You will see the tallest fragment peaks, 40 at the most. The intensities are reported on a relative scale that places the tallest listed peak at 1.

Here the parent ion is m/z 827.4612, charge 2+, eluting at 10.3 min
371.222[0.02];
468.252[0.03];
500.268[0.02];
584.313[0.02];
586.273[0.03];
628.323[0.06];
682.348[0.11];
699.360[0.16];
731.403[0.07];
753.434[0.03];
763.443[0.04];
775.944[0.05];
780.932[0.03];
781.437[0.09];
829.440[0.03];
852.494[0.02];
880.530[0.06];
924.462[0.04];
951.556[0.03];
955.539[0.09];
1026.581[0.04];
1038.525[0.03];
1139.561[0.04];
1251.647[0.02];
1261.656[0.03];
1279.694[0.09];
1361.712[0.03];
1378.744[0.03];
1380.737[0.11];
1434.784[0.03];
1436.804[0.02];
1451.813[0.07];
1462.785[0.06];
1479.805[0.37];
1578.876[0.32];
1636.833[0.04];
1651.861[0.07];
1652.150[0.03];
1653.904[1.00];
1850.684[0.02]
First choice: LKEEQAPQNKITVVG
Match confidence: 99%
Chemical formula: C72H124N20O24
Share of listed intensity explained: 81%
Bonds covered: 10 of 14
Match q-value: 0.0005
Source protein: L-lactate dehydrogenase A chain (Ldha, P06151)
Protein's organism: Mus musculus
Observed mass: 1652.908 Da
Residues whose order the peaks leave open: L1-E3, P7-Q8, K10-I11
Annotated peaks:
955.539	y9
1026.581	y10 +A
371.222	b3 +LKE
500.268	b4 +E
628.323	b5 +Q
699.360	b6 +A
924.462	b8 +PQ
1038.525	b9 +N
1279.694	b11 +KI
1380.737	b12 +T
1479.805	b13 +V
1578.876	b14 +V
682.348	b6-NH3
1261.656	b11-H2O
1462.785	b13-NH3
731.403	b13-H2O^2
780.932	b14-H2O^2
781.437	b14-NH3^2
1451.813	a13
1653.904	p
468.252	internal-PQNK

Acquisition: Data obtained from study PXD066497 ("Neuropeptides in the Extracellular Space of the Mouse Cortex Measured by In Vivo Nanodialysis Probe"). Sample source (organism): Mus musculus. Note that the peptides were measured with no protease digestion. Spectra from timsTOF Pro.